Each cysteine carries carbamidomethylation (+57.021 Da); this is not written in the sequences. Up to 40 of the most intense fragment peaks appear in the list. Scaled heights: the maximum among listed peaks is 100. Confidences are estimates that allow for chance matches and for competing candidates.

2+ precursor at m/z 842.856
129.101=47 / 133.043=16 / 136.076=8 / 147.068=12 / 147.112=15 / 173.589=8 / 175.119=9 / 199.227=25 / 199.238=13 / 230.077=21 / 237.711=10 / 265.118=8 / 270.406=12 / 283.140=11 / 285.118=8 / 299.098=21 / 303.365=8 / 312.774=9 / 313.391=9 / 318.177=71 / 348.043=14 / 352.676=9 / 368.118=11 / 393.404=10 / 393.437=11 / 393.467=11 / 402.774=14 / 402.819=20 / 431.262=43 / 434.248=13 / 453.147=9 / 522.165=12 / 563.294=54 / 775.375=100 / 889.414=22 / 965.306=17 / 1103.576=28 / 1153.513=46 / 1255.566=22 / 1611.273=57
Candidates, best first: {"GGDNSTGDNDASYLGNK": "very likely"}
Mods: none
Chemical formula: C66H101N21O31
Monoisotopic mass: 1683.6972 Da
Matched intensity: 29%
Bond coverage: 5 of 16
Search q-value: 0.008
Measured neutral mass: 1683.697 Da
Interpreted peaks: 129.101 y1-H2O+, 136.076 Y immonium, 147.112 y1+, 230.077 b3+, 318.177 y3+, 431.262 y4+, 1153.513 y11+

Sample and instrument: The specimen is from Schistosoma mansoni. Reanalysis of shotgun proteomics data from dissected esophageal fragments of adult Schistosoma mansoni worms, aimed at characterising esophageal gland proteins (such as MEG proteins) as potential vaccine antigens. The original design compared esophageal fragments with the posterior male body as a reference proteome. The sample: material: esophageal fragment of adult worm; time: adult, 45 days after mouse infection. The proteins underwent trypsin digestion. For these measurements the instrument was Q Exactive HF.